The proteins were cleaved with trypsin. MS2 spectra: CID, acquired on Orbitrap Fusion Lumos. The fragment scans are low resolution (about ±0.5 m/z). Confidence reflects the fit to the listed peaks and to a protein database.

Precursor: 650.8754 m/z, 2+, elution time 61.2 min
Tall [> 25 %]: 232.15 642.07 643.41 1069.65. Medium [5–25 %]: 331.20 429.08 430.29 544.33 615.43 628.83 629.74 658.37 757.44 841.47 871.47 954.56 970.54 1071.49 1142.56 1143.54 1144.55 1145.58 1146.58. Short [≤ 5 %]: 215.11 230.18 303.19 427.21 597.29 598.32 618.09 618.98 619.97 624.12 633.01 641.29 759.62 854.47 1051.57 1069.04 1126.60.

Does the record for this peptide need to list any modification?
Yes, list a TMT 6/10/11-plex tag on the N-terminus.

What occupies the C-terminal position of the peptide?
Arginine (R).

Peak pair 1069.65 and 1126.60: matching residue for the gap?
Delta = 56.95; match: glycine (G) (residue mass 57.02).

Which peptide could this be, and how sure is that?
[+229.1629]-TVNVPTLDGR - high, 99%

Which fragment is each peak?
232.15 y2+; 658.37 y6+; 757.44 y7+; 871.47 y8+; 970.54 y9+; 331.20 b1+; 430.29 b2+; 544.33 b3+; 643.41 b4+; 841.47 b6+; 954.56 b7+; 1069.65 b8+; 1126.60 b9+; 215.11 y2-NH3+; 641.29 y6-NH3+; 854.47 y8-NH3+; 427.21 y8-H2O++; 1051.57 b8-H2O+; 303.19 a1+; 615.43 a4+; 642.07 precursor-H2O++

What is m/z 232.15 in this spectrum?
The ion y2+ accounts for m/z 232.15: the last 2 residues (GR), charge 1+.

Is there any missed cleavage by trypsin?
None were missed.

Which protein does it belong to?
DnaJ homolog subfamily B member 1 (DNAJB1, P25685), residues 270 to 279.

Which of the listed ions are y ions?
y2, y6, y7, y8 and y9.